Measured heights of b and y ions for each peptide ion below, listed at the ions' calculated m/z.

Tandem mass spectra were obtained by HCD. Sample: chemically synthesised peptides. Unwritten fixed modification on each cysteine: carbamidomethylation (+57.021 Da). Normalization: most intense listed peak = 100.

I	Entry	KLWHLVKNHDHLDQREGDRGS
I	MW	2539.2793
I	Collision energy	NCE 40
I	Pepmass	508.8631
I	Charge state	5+
  106.050 = 3% y1
  163.071 = 2% y2
  242.186 = 1% b2
  283.166 = 3% b4^2+
  302.146 = 1% y8^3+
  319.172 = 14% y3
  339.708 = 1% b5^2+
  388.686 = 1% y7^2+
  423.869 = 6% y11^3+
  428.266 = 1% b3
  434.199 = 1% y4
  452.715 = 100% y8^2+
  462.212 = 1% y12^3+
  491.221 = 7% y5
  507.898 = 3% y13^3+
  510.229 = 8% y9^2+
  545.912 = 3% y14^3+
  565.325 = 8% b4
  566.771 = 13% y10^2+
  588.610 = 6% y15^3+
  620.263 = 5% y6
  621.633 = 4% y16^3+
  635.300 = 25% y11^2+
  659.328 = 3% y17^3+
  678.409 = 1% b5
  692.814 = 6% y12^2+
  705.014 = 3% y18^3+
  761.343 = 5% y13^2+
  818.365 = 5% y14^2+
  882.412 = 3% y15^2+
  904.423 = 2% y8
  931.946 = 2% y16^2+
  988.488 = 1% y17^2+

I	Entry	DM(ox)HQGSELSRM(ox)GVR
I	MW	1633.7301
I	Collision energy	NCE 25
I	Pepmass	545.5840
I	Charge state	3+
  175.119 = 3% y1
  263.070 = 20% b2
  400.129 = 16% b3
  417.734 = 13% y7^2+
  525.772 = 3% y9^2+
  528.187 = 18% b4
  554.282 = 65% y10^2+
  618.312 = 63% y11^2+
  686.841 = 100% y12^2+
  801.283 = 4% b7

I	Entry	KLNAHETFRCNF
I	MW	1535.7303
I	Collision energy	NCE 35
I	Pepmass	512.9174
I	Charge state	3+
  166.086 = 60% y1
  242.186 = 8% b2
  280.129 = 5% y2
  282.666 = 57% b5^2+
  347.188 = 34% b6^2+
  356.229 = 4% b3
  397.711 = 9% b7^2+
  427.266 = 28% b4
  440.160 = 8% y3
  471.246 = 3% b8^2+
  549.296 = 4% b9^2+
  555.743 = 64% y8^2+
  564.325 = 52% b5
  591.261 = 18% y9^2+
  596.261 = 38% y4
  629.311 = 4% b10^2+
  648.283 = 34% y10^2+
  686.333 = 23% b11^2+
  693.368 = 5% b6
  704.825 = 62% y11^2+
  743.329 = 52% y5
  844.377 = 100% y6
  941.484 = 2% b8
  973.420 = 81% y7
  1110.479 = 13% y8
  1181.516 = 5% y9

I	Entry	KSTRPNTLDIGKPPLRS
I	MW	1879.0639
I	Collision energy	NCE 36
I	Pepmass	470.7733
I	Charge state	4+
  106.050 = 3% y1
  159.095 = 1% b3^2+
  216.134 = 1% b2
  236.648 = 4% y4^2+
  237.145 = 1% b4^2+
  262.151 = 1% y2
  285.174 = 71% y5^2+
  285.672 = 22% b5^2+
  342.693 = 1% b6^2+
  349.221 = 2% y6^2+
  375.235 = 2% y3
  377.732 = 1% y7^2+
  393.217 = 2% b7^2+
  434.274 = 6% y8^2+
  449.759 = 4% b8^2+
  470.268 = 2% b13^3+
  472.288 = 55% y4
  473.283 = 13% b4
  491.788 = 1% y9^2+
  507.272 = 38% b9^2+
  555.653 = 2% y15^3+
  563.814 = 4% b10^2+
  569.341 = 100% y5
  570.336 = 37% b5
  584.664 = 13% y16^3+
  592.325 = 6% b11^2+
  656.373 = 2% b12^2+
  684.379 = 1% b6
  697.436 = 1% y6
  704.401 = 1% y13^2+
  754.457 = 4% y7
  785.426 = 1% b7
  898.510 = 1% b8
  982.568 = 1% y9
  1013.537 = 9% b9
  1126.621 = 1% b10
  1183.643 = 2% b11

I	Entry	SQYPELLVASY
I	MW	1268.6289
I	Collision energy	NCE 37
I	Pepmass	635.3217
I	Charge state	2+
  182.081 = 100% y1
  216.098 = 59% b2
  269.113 = 69% y2
  340.150 = 4% y3
  379.161 = 10% b3
  605.257 = 8% b5
  718.341 = 22% b6
  831.425 = 19% b7
  930.493 = 2% b8

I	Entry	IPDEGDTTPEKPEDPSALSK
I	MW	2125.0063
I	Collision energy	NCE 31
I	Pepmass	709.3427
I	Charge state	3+
  147.113 = 14% y1
  211.144 = 11% b2
  234.145 = 34% y2
  326.171 = 7% b3
  347.229 = 10% y3
  418.266 = 6% y4
  455.214 = 5% b4
  472.240 = 37% y9^2+
  505.298 = 2% y5
  512.235 = 1% b5
  536.288 = 16% y10^2+
  602.351 = 100% y6
  627.262 = 8% b6
  649.335 = 31% y12^2+
  699.859 = 10% y13^2+
  717.378 = 12% y7
  728.310 = 3% b7
  750.383 = 14% y14^2+
  762.839 = 6% b14^2+
  807.896 = 4% y15^2+
  829.357 = 9% b8
  836.407 = 19% y16^2+
  846.420 = 9% y8
  854.881 = 2% b16^2+
  890.400 = 7% b17^2+
  900.929 = 24% y17^2+
  943.473 = 85% y9
  958.442 = 44% y18^2+
  1006.968 = 37% y19^2+
  1055.453 = 8% b10
  1183.548 = 3% b11
  1297.663 = 16% y12
  1398.711 = 2% y13

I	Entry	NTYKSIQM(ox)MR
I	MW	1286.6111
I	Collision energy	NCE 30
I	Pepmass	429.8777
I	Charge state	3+
  175.119 = 100% y1
  216.098 = 17% b2
  227.101 = 15% y3^2+
  306.159 = 36% y2
  453.195 = 71% y3
  455.236 = 58% y7^2+
  536.768 = 31% y8^2+
  581.253 = 47% y4
  587.291 = 8% y9^2+
  694.337 = 26% y5
  781.370 = 93% y6

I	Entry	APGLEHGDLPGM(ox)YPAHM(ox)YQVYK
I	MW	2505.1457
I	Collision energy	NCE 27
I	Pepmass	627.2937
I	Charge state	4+
  147.113 = 9% y1
  169.097 = 19% b2
  226.119 = 3% b3
  303.156 = 2% b6^2+
  310.176 = 11% y2
  339.203 = 2% b4
  389.180 = 17% b8^2+
  445.722 = 13% b9^2+
  492.734 = 4% y7^2+
  494.248 = 3% b10^2+
  522.759 = 2% b11^2+
  539.579 = 69% y13^3+
  576.779 = 13% y9^2+
  577.274 = 13% y14^3+
  596.277 = 5% b12^2+
  658.311 = 4% y10^2+
  677.808 = 2% b13^2+
  680.310 = 8% y17^3+
  699.977 = 1% b19^3+
  700.366 = 4% y5
  731.828 = 4% y11^2+
  760.339 = 19% y12^2+
  761.019 = 5% y19^3+
  761.853 = 2% b15^2+
  777.353 = 39% b8
  780.026 = 100% y20^3+
  808.865 = 88% y13^2+
  812.377 = 42% y21^3+
  865.407 = 8% y14^2+
  890.437 = 25% b9
  951.432 = 9% y16^2+
  984.461 = 4% y7
  1019.961 = 2% y17^2+
  1049.462 = 2% b19^2+
  1152.551 = 6% y9

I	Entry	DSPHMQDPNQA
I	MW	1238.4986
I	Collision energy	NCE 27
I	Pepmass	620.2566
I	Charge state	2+
  203.066 = 9% b2
  218.114 = 22% y2
  300.119 = 4% b3
  332.156 = 5% y3
  406.156 = 7% b7^2+
  429.209 = 22% y4
  437.178 = 10% b4
  454.682 = 9% b8^2+
  511.703 = 44% b9^2+
  544.236 = 10% y5
  568.218 = 14% b5
  575.733 = 41% b10^2+
  696.277 = 32% b6
  811.304 = 100% b7
  908.357 = 5% b8

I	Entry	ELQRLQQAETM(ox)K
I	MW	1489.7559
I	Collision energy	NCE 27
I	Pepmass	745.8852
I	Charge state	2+
  147.113 = 35% y1
  294.148 = 37% y2
  371.193 = 4% b3
  395.196 = 96% y3
  524.238 = 28% y4
  527.294 = 14% b4
  548.791 = 14% b9^2+
  595.276 = 36% y5
  599.315 = 21% b10^2+
  624.822 = 17% y10^2+
  640.378 = 23% b5
  672.832 = 6% b11^2+
  681.364 = 38% y11^2+
  723.334 = 24% y6
  768.436 = 45% b6
  851.393 = 15% y7
  896.495 = 48% b7
  964.477 = 6% y8
  967.532 = 53% b8
  1096.575 = 100% b9
  1197.622 = 49% b10
  1344.658 = 17% b11

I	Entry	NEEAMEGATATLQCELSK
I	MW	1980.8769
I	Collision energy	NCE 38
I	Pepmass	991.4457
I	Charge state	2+
  147.113 = 9% y1
  234.145 = 21% y2
  244.093 = 100% b2
  347.229 = 15% y3
  373.135 = 94% b3
  444.173 = 39% b4
  476.271 = 16% y4
  575.213 = 3% b5
  636.302 = 43% y5
  764.361 = 23% y6
  877.445 = 21% y7
  978.492 = 21% y8
  1049.530 = 12% y9
  1150.577 = 16% y10
  1221.614 = 8% y11
  1278.636 = 21% y12
  1407.678 = 3% y13

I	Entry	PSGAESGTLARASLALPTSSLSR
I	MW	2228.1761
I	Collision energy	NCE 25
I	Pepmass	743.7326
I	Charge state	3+
  175.119 = 5% y1
  185.092 = 26% b2
  242.114 = 7% b3
  313.151 = 15% b4
  374.203 = 28% y7^2+
  442.193 = 19% b5
  514.262 = 4% b11^2+
  549.299 = 3% y5
  593.297 = 6% b13^2+
  649.839 = 13% b14^2+
  650.347 = 16% y6
  679.891 = 4% y13^2+
  685.357 = 51% b15^2+
  715.410 = 6% y14^2+
  741.899 = 63% b16^2+
  747.400 = 100% y7
  771.952 = 6% y15^2+
  790.426 = 4% b17^2+
  850.986 = 20% y17^2+
  860.484 = 13% y8
  894.502 = 38% y18^2+
  931.521 = 13% y9
  959.024 = 30% y19^2+
  994.542 = 9% y20^2+
  1023.053 = 52% y21^2+
  1066.569 = 41% y22^2+
  1482.791 = 4% b16

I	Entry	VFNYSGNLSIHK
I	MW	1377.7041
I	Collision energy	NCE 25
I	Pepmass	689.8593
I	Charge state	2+
  147.113 = 12% y1
  247.144 = 47% b2
  284.172 = 20% y2
  361.187 = 51% b3
  397.256 = 8% y3
  428.238 = 2% y8^2+
  484.288 = 17% y4
  509.769 = 7% y9^2+
  524.250 = 12% b4
  566.791 = 77% y10^2+
  597.372 = 6% y5
  611.282 = 5% b5
  640.325 = 54% y11^2+
  711.415 = 6% y6
  768.436 = 42% y7
  782.347 = 2% b7
  855.468 = 100% y8
  895.431 = 5% b8
  982.463 = 1% b9
  1018.532 = 57% y9
  1095.547 = 1% b10
  1132.575 = 82% y10
  1232.606 = 10% b11
  1279.643 = 5% y11

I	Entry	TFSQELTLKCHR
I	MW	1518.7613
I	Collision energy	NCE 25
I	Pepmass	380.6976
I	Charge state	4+
  175.119 = 13% y1
  249.123 = 22% b2
  272.150 = 1% y6^3+
  300.655 = 20% y4^2+
  309.845 = 2% y7^3+
  312.178 = 5% y2
  336.155 = 2% b3
  357.197 = 30% y5^2+
  395.545 = 1% y9^3+
  407.721 = 100% y6^2+
  424.556 = 7% y10^3+
  464.263 = 38% y7^2+
  472.209 = 29% y3
  528.785 = 37% y8^2+
  592.814 = 6% y9^2+
  600.303 = 33% y4
  636.330 = 11% y10^2+
  713.388 = 8% y5
  814.435 = 4% y6